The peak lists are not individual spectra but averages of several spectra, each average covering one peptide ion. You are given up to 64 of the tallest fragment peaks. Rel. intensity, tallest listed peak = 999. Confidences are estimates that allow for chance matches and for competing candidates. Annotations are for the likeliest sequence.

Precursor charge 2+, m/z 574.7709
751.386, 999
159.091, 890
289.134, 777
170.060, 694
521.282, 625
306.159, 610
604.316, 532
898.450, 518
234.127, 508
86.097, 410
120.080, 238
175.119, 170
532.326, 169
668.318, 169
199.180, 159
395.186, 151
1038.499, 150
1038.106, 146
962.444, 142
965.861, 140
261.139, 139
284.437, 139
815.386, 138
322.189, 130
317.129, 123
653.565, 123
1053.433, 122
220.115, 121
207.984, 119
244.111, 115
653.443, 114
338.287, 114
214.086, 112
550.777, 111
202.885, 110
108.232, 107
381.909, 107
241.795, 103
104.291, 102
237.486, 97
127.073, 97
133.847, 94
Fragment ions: y7-CH4SO at 751.386 | imm W at 159.091 | y5 at 521.282 | a2 at 306.159 | y6-CH4SO at 604.316 | y8-CH4SO at 898.450 | imm F at 120.080 | y1 at 175.119 | y6 at 668.318 | y8 at 962.444 | y7 at 815.386 | y2 at 322.189
Best hit: WFFM[+15.9949]GAAFR [near certain]
PTMs: oxidation on M4
Molecular formula: C57H73N13O11S
Protein: Alpha-1-acid glycoprotein 1 (Orm1, Q60590)
Residues: 44-52
Species: Mus musculus
Order not shown by the fragments: G5-A7

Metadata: The biological material was derived from Mus musculus. Fragmented using HCD.